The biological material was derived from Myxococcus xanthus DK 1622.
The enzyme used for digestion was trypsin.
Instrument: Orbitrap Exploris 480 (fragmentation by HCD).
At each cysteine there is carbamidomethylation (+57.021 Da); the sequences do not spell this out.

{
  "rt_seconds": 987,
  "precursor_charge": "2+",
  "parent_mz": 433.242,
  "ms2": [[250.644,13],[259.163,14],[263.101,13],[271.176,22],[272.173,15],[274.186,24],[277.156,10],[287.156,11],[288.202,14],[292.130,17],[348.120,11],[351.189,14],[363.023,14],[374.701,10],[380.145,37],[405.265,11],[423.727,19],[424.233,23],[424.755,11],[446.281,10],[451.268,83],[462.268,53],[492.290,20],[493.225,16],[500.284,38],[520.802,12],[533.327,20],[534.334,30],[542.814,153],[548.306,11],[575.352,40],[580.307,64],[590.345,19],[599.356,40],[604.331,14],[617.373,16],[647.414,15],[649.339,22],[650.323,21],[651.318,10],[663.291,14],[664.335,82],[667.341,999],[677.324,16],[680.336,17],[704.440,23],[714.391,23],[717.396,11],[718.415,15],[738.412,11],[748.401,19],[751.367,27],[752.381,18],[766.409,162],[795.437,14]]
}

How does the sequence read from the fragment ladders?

Precursor (2+) at m/z 433.242: neutral mass 864.469 Da.

y series, read from the C-terminus, starting from water plus a proton (19.018):
y2 288.202: +269.184 = tentatively L/I + R, order unknown
y3 451.268: +163.066 = Y
y4 580.307: +129.039 = E
y5 667.341: +87.034 = S
y6 766.409: +99.068 = V
From the final y ion to the whole peptide (MH+): 99.07 = V

These singly charged ions give only part of the sequence: VVSEY{269.184}.

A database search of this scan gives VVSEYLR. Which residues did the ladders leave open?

269.184 Da is LR, whose residues add up to 269.185.
The peptide's calculated mass is 864.471 Da.

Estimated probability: 99%
Peak annotations:
667.34	y5
766.41	y6
451.27	y3
580.31	y4
380.15	int. SEY
424.23	parent-18(2+)
271.18	y2-17
649.34	y5-18
650.32	y5-17
748.40	y6-18
288.20	y2
277.16	int. YL
374.70	y6-18(2+)